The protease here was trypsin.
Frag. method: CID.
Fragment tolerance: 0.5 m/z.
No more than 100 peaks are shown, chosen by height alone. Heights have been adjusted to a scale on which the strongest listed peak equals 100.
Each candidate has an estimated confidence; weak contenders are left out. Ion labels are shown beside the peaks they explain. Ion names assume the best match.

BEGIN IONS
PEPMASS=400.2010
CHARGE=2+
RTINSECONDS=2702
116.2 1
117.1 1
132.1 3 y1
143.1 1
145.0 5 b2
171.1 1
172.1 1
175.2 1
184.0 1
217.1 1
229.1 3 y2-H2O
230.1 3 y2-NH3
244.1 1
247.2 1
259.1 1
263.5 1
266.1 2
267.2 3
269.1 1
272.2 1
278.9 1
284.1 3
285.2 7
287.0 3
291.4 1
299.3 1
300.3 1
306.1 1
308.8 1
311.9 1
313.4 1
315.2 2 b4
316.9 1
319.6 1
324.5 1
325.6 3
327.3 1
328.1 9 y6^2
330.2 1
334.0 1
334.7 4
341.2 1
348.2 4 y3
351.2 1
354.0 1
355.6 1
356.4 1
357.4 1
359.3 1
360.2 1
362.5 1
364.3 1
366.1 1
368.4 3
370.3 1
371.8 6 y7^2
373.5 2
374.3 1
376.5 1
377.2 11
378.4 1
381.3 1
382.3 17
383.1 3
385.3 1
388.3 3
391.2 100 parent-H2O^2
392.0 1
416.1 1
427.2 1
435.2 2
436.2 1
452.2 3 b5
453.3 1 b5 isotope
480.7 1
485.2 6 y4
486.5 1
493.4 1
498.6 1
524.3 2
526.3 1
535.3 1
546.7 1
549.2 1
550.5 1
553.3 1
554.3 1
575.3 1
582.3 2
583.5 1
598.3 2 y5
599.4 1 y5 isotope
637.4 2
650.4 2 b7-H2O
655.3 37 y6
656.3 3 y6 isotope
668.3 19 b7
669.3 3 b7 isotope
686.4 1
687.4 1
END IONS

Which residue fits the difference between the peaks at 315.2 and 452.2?
A residue mass of 137.1, that of histidine (H), matches the observed gap of 137.0.

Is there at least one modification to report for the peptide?
No modifications to list.

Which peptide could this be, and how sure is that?
GSGIHTDL
P(correct): 99%

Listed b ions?
b2, b4, b5 and b7.